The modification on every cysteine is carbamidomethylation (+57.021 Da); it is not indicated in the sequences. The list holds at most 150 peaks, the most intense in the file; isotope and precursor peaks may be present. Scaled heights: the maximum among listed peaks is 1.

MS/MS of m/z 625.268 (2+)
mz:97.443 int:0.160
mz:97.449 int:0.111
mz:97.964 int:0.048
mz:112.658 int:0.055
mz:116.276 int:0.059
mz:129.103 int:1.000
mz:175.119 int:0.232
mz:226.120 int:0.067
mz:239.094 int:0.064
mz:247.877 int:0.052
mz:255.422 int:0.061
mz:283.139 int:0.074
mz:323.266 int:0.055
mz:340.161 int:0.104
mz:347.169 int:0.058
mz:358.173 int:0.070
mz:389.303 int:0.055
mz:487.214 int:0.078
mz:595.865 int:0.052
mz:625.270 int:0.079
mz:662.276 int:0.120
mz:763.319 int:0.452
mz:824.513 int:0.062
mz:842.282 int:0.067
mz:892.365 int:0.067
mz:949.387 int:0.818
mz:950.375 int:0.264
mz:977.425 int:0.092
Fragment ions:
- 175.119: y1
- 347.169: y3
- 662.276: y6
- 763.319: y7
- 892.365: y8
- 949.387: y9
- 358.173: b4
- 487.214: b5
- 283.139: b3-H2O
- 340.161: b4-H2O
- 625.270: p++
Potential peptides:
* GDKGETGEQ(deam)GDR (fairly confident)
Calculated monoisotopic mass: 1248.5218 Da
Bonds covered: 6 of 11
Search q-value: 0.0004
Observed mass: 1248.521 Da

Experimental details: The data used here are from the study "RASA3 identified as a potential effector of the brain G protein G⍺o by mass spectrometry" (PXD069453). Species of origin: Mus musculus. Conditions of this sample: material: whole brain lysate immunoprecipitate; treatment: anti-Gαo IP, GTPγS; dose: 100 µM nucleotide; extract: gel plug in-gel tryptic digest. Digestion: trypsin. MS instrument: Q Exactive Plus | fragmentation: HCD.